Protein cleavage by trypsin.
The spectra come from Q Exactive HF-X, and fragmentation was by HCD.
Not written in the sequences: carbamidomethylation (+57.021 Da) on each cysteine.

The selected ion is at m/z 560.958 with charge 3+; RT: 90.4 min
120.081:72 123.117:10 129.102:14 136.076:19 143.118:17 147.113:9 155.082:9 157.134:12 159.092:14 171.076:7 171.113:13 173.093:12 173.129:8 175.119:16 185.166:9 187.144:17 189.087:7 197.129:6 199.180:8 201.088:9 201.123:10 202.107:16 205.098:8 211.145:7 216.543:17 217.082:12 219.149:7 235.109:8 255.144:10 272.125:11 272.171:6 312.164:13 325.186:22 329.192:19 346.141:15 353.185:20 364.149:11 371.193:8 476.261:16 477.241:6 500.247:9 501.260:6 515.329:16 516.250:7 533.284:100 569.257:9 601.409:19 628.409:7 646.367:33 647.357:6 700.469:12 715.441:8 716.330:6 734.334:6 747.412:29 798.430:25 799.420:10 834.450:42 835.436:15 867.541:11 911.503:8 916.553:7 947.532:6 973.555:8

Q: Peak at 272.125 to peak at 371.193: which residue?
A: Difference 99.068, in line with valine (V) (residue mass 99.068).

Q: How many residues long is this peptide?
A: 16 residues long.

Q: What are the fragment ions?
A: 175.119 is y1+; 272.171 is y2+; 329.192 is y3+; 476.261 is y4+; 533.284 is y5+; 646.367 is y6+; 747.412 is y7+; 834.450 is y8+; 947.532 is y9+; 201.088 is b2+; 272.125 is b3+; 371.193 is b4+; 734.334 is b7+; 255.144 is y2-NH3+; 312.164 is y3-NH3+; 516.250 is y5-NH3+; 353.185 is b4-H2O+; 500.247 is b5-H2O+; 716.330 is b7-H2O+; 173.093 is a2+; 143.118 is internal-AV-CO; 155.082 is internal-GP; 171.076 is internal-ST-H2O; 171.113 is internal-AV; 173.129 is internal-LS-CO; 189.087 is internal-ST; 201.123 is internal-LS; 205.098 is internal-GF; 217.082 is internal-SE; 235.109 is internal-FS; 346.141 is internal-FSE-H2O; 364.149 is internal-FSE; 120.081 is immonium F

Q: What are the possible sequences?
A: EAAVFSELSTLGFGPR (confidence 0.99)

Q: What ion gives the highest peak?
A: m/z 533.284, ion y5+, the last 5 residues (GFGPR), charge 1+.